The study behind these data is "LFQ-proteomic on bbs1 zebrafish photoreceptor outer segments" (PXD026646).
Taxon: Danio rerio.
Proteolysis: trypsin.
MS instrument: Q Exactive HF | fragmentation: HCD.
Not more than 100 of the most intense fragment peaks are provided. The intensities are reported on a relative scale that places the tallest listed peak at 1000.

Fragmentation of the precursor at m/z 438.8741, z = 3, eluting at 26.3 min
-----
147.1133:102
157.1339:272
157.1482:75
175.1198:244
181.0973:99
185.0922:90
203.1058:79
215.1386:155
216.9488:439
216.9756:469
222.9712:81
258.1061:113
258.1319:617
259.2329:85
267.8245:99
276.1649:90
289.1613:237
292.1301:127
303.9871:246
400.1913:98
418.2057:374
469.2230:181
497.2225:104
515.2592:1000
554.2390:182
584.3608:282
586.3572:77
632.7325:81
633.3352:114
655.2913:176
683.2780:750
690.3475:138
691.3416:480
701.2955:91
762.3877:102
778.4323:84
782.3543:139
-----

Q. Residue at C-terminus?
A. Arginine [R].

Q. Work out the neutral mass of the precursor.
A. That works out to 1313.600 Da: (m/z − 1.00728) × 3.

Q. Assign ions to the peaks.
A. y1 +R (175.1198); y2 +N (289.1613); y3 +E (418.2057); y4 +P (515.2592); y4^2 (258.1319); y8^2 (469.2230); b6 (701.2955); y3-18 (400.1913); b4-18 (497.2225); b5-18 (554.2390); b6-18 (683.2780); b7-18 (782.3543); a2 (203.1058)

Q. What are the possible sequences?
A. ETFHGEVPENR
How sure: secure

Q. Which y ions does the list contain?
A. y1, y2, y3, y4 and y8.